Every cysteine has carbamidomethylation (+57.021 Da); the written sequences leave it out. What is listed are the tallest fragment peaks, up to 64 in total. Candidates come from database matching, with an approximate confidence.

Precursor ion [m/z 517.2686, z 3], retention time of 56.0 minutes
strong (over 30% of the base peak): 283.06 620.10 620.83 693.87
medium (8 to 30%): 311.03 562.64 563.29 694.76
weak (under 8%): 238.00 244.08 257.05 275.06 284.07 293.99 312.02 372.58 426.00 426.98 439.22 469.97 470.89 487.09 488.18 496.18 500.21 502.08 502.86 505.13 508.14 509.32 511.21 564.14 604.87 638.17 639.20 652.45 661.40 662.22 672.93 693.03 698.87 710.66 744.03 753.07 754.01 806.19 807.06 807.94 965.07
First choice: YFDPLGLAADPDKK
Conf.: high
Not ruled out: n/a
Calculated monoisotopic mass: 1548.7824 Da | Precursor error: +1.0 ppm | Explained intensity: 52% | Backbone bonds with an ion: 7 of 13
Assigned peaks:
m/z 275.06: y2
m/z 283.06: a2
m/z 311.03: b2
m/z 426.00: b3
m/z 426.98: b3+i
m/z 439.22: b8^2
m/z 487.09: y4
m/z 488.18: y4+i
m/z 511.21: precursor-18^3
m/z 562.64: y11^2
m/z 620.10: y12^2
m/z 693.87: y13^2
m/z 806.19: b7

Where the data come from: Proteolytic enzyme: trypsin. Fragmentation technique: CID. MS2 resolution: low (0.5 m/z tolerance).